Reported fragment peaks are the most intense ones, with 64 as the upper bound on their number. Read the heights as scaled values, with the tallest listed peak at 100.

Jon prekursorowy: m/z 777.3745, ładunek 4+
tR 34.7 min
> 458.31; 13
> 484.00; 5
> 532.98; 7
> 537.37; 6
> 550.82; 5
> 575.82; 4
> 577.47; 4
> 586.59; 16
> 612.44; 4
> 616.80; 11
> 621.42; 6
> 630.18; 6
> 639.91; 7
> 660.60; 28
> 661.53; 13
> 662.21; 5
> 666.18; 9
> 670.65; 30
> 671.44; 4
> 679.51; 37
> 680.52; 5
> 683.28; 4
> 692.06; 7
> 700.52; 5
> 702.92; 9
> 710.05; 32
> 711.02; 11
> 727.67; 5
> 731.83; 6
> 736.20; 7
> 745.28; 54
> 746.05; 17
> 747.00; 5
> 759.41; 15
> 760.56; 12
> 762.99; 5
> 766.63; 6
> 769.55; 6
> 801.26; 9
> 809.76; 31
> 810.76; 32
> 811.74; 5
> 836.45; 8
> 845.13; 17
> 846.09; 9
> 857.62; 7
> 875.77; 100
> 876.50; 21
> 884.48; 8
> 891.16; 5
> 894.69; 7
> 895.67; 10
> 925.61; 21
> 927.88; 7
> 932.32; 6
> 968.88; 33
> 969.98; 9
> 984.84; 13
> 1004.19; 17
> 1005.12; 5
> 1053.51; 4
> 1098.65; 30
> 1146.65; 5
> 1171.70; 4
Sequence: FC[Carbamidomethyl]HKDPDTVASVMEAVPIDAAEPTHGRR
Probability: 90%
Modified residues: carbamidomethylation on C2; Theoretical neutral mass: 3105.4760 Da; Error: -2.3 ppm; Share of listed intensity explained: 45%; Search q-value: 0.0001; Residues the ladder does not order: F1-T8, S11-V12, M13-A15, P17-R28
Annotated peaks:
> 458.31; 13 "n/a"
> 484.00; 5 "n/a"
> 532.98; 7 "n/a"
> 537.37; 6 "n/a"
> 550.82; 5 "n/a"
> 575.82; 4 "n/a"
> 577.47; 4 "n/a"
> 586.59; 16 "b10++"
> 612.44; 4 "n/a"
> 616.80; 11 "n/a"
> 621.42; 6 "n/a"
> 630.18; 6 "n/a"
> 639.91; 7 "n/a"
> 660.60; 28 "y12++"
> 661.53; 13 "n/a"
> 662.21; 5 "n/a"
> 666.18; 9 "n/a"
> 670.65; 30 "n/a"
> 671.44; 4 "n/a"
> 679.51; 37 "b12++"
> 680.52; 5 "n/a"
> 683.28; 4 "n/a"
> 692.06; 7 "n/a"
> 700.52; 5 "n/a"
> 702.92; 9 "y20+++"
> 710.05; 32 "y13++"
> 711.02; 11 "n/a"
> 727.67; 5 "n/a"
> 731.83; 6 "n/a"
> 736.20; 7 "n/a"
> 745.28; 54 "y14++ or b13++"
> 746.05; 17 "n/a"
> 747.00; 5 "n/a"
> 759.41; 15 "n/a"
> 760.56; 12 "n/a"
> 762.99; 5 "n/a"
> 766.63; 6 "n/a"
> 769.55; 6 "n/a"
> 801.26; 9 "n/a"
> 809.76; 31 "b14++ or y15++"
> 810.76; 32 "n/a"
> 811.74; 5 "n/a"
> 836.45; 8 "n/a"
> 845.13; 17 "b15++"
> 846.09; 9 "n/a"
> 857.62; 7 "n/a"
> 875.77; 100 "y16++"
> 876.50; 21 "n/a"
> 884.48; 8 "n/a"
> 891.16; 5 "n/a"
> 894.69; 7 "n/a"
> 895.67; 10 "n/a"
> 925.61; 21 "n/a"
> 927.88; 7 "n/a"
> 932.32; 6 "n/a"
> 968.88; 33 "y18++"
> 969.98; 9 "n/a"
> 984.84; 13 "n/a"
> 1004.19; 17 "y19++"
> 1005.12; 5 "n/a"
> 1053.51; 4 "y20++"
> 1098.65; 30 "n/a"
> 1146.65; 5 "n/a"
> 1171.70; 4 "b10"

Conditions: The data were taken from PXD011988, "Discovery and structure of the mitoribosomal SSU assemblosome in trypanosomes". In terms of species, the sample is from Trypanosoma brucei brucei TREU927. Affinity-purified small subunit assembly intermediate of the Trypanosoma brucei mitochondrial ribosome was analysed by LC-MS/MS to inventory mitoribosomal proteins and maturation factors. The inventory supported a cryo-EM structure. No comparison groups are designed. Enzymatic digestion was performed using trypsin. Data were collected on LTQ Orbitrap Elite. Low-resolution MS/MS; allow 0.5 m/z on fragment masses.